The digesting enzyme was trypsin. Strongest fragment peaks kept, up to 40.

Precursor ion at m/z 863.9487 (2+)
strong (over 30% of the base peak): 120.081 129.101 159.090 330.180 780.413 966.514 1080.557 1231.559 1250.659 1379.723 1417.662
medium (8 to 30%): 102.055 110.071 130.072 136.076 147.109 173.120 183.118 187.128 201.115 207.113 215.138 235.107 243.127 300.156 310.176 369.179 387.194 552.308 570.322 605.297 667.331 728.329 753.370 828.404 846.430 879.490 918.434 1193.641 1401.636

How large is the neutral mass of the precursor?
1725.883 Da, i.e. (m/z − 1.00728) × 2.

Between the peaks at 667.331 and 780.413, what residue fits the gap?
That is a gap of 113.082, so it matches leucine or isoleucine (L/I) (residue mass 113.084).

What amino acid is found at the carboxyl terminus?
K, that is, lysine.

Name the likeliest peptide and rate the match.
FSLEGLNSVLDELYK 0.99

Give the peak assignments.
102.06: E immonium; 120.08: F immonium; 129.10: y1-H2O; 136.08: Y immonium; 207.11: a2; 235.11: b2; 300.16: LEG internal; 310.18: y2; 330.18: b3-H2O; 552.31: y4; 667.33: y5; 780.41: y6; 879.49: y7; 966.51: y8; 1080.56: y9; 1193.64: y10; 1250.66: y11

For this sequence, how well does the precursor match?
From the calculated m/z, 863.9485, an error of +0.2 ppm follows.